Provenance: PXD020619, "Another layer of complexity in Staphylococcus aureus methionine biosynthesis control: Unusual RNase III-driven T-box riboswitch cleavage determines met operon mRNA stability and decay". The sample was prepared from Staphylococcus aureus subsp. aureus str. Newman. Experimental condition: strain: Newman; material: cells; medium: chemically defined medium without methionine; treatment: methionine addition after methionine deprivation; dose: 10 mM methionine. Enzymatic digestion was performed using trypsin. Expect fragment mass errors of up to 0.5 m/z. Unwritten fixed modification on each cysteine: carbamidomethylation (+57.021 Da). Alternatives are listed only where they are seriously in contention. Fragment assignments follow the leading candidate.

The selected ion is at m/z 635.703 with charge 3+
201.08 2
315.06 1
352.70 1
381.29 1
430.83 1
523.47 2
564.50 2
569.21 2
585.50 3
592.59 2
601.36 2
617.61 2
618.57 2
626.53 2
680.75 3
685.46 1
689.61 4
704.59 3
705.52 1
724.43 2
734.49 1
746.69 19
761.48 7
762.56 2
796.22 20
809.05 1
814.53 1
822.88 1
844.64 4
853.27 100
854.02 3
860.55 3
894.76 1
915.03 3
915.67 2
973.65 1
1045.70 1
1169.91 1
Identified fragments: [(704.59, "y_6"), (761.48, "y_7 +G"), (860.55, "y_8 +V"), (973.65, "y_9 +I"), (585.50, "y_11²⁺ +PV"), (689.61, "y_13²⁺ +AH"), (746.69, "y_14²⁺ +N"), (796.22, "y_15²⁺ +V"), (853.27, "y_16²⁺ +N"), (569.21, "y_16³⁺"), (523.47, "b_10²⁺"), (705.52, "y_6 iso1"), (762.56, "y_7 iso1")]
Putative peptide: SLNVNAHPVIVGPITFVK
Reliability: 0.99
Share of listed intensity explained: 79%
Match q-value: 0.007
Neutral mass: 1904.087 Da
Stretches of unproven order: S1-L2, A6-H7, P8-V9, P13-K18